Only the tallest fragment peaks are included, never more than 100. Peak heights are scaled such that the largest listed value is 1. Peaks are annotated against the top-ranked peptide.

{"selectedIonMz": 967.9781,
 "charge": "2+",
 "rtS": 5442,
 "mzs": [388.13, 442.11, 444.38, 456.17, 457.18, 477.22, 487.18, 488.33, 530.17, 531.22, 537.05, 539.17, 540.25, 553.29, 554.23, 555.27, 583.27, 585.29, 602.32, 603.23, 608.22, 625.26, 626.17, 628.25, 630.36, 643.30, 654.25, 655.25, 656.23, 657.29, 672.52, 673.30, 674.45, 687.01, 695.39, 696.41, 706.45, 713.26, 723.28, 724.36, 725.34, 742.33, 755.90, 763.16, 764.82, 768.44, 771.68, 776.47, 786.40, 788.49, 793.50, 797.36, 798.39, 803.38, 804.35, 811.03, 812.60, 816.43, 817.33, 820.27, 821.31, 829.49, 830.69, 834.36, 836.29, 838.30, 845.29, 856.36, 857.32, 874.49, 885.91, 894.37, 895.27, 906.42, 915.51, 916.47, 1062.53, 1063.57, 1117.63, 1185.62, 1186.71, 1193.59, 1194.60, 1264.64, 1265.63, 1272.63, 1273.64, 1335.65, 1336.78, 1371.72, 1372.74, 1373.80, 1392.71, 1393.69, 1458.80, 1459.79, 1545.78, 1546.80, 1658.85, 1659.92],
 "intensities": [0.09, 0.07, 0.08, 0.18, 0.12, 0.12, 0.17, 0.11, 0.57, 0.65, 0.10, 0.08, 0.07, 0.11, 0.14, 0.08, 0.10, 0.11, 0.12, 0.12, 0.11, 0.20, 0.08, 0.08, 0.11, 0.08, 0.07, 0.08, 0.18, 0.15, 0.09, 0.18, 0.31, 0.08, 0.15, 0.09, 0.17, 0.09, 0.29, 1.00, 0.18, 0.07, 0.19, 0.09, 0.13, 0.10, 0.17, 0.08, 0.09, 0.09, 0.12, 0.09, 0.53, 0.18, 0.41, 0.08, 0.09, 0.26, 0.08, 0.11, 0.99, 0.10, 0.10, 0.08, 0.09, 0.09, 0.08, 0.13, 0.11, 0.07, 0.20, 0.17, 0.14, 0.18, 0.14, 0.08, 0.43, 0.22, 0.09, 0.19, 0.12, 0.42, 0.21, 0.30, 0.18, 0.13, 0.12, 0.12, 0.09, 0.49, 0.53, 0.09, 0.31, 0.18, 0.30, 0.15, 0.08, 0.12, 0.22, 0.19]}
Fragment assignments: [(477.22, "y(4)"), (906.42, "y(8)"), (1062.53, "y(10) +VG"), (1193.59, "y(11) +M"), (1264.64, "y(12) +A"), (1335.65, "y(13) +A"), (1392.71, "y(14) +G"), (742.33, "b(8)"), (1185.62, "b(12)"), (1272.63, "b(13) +S"), (1371.72, "b(14) +V"), (1458.80, "b(15) +S"), (1545.78, "b(16) +S"), (1658.85, "b(17) +L"), (583.27, "b(6)-NH3"), (654.25, "b(7)-NH3"), (724.36, "b(8)-H2O"), (856.36, "b(9)-NH3"), (643.30, "a(7)"), (1063.57, "y(10) iso1"), (1186.71, "b(12) iso1"), (1194.60, "y(11) iso1"), (1265.63, "y(12) iso1"), (1273.64, "b(13) iso1"), (1336.78, "y(13) iso1"), (1372.74, "b(14) iso1"), (1393.69, "y(14) iso1"), (1459.79, "b(15) iso1"), (1659.92, "b(17) iso1")]
Candidate sequences:
  VSENLGAAMVGRSVSSLEE (very strong)
Modifications: none
Elemental formula: C79H135N23O31S
Monoisotopic mass: 1933.9415 Da
Source protein: Probable pyridoxal 5'-phosphate synthase subunit PDX1 (snz1, O14027)
Protein's organism: Schizosaccharomyces pombe

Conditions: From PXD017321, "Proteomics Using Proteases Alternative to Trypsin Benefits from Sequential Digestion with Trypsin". The biological source of the sample is Schizosaccharomyces pombe OY26. The study compares proteases alternative to trypsin (elastase, AspN, GluC, chymotrypsin, proteinase K), alone or in sequential digestion with trypsin, for protein identification and sequence coverage in fission yeast whole cell lysates. The runs deposited here are replicate digests of one lysate with AspN or GluC. Digestion was done with Glu-C. The instrument was LTQ Orbitrap Elite, and the fragmentation method was CID. Fragment m/z values are accurate only to about 0.5.